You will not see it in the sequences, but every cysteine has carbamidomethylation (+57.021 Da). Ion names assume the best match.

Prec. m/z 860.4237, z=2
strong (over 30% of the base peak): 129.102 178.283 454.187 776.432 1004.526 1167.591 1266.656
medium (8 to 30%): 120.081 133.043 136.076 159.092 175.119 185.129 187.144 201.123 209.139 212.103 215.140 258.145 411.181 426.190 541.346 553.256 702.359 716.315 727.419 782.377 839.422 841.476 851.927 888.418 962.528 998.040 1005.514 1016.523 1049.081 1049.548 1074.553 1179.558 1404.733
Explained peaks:
- 129.102: a1
- 133.043: C(cam) immonium
- 136.076: Y immonium
- 159.092: W immonium
- 175.119: y1
- 426.190: a3
- 454.187: b3
- 541.346: y5
- 553.256: b4
- 702.359: y11++
- 716.315: b5
- 727.419: y6
- 782.377: y12++
- 841.476: y7
- 1004.526: y8
- 1167.591: y9
- 1266.656: y10
Assignment: (+43.01)-LCHVYYNWPGVIR
Certainty: highly likely
Runners-up: none close
Formula: C80H114N22O19S
Theoretical neutral mass: 1718.8351 Da
Share of listed intensity explained: 58%
Bond coverage: 9 of 12
Organism: Mus musculus
Observed mass: 1718.833 Da

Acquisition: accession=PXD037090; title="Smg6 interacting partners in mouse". Sample organism: Mus musculus. Sample details: material: chromatoid body from testis; genotype: control (Smg6 floxed, Ngn3-Cre negative); extract: DDX4 immunoprecipitation (chromatoid body isolation). The proteins underwent trypsin digestion. The instrument in this experiment was LTQ Orbitrap Elite; ions were fragmented by HCD.